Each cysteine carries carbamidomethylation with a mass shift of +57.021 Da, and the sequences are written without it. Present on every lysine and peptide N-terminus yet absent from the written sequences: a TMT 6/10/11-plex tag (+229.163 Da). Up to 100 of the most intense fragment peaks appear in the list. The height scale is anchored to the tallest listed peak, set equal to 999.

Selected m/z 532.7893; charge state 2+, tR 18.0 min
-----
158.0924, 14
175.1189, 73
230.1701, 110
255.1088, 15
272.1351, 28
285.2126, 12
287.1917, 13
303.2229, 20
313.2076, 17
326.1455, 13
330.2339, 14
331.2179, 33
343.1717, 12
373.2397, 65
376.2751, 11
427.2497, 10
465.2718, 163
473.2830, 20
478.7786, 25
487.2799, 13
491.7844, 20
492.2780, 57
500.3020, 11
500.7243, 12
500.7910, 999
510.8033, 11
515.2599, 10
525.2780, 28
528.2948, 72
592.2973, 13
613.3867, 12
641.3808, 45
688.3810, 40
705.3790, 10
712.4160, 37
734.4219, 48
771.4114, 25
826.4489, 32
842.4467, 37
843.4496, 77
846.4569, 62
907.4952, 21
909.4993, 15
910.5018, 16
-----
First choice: M(ox)NTLANR
Probability correct: 85%
Lower-ranked matches: M(ox)NTLGQR (prob. 5%)
More than one sequence is compatible with the scan.
Modifications: oxidation on M1; Precursor error: -0.6 ppm; Explained intensity: 62%
Fragment matches (top candidate): y1 (175.1189) | y4 (473.2830) | y6 (688.3810) | b3 (592.2973) | b4 (705.3790) | y1-17 (158.0924) | y2-17 (272.1351) | y3-17 (343.1717) | b2-64 (427.2497) | b3-64 (528.2948) | b4-64 (641.3808) | b5-64 (712.4160) | p-64^2 (500.7910) | intact tag (230.1701)

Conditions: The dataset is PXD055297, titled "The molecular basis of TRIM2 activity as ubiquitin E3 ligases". The study's record names Homo sapiens and Mus musculus. The sample: method: TMT isobaric labelling, high pH reversed-phase fractionation, nanoLC-MS/MS DDA; fraction: fraction 11. Digestion: trypsin. MS2 fragmentation method: HCD.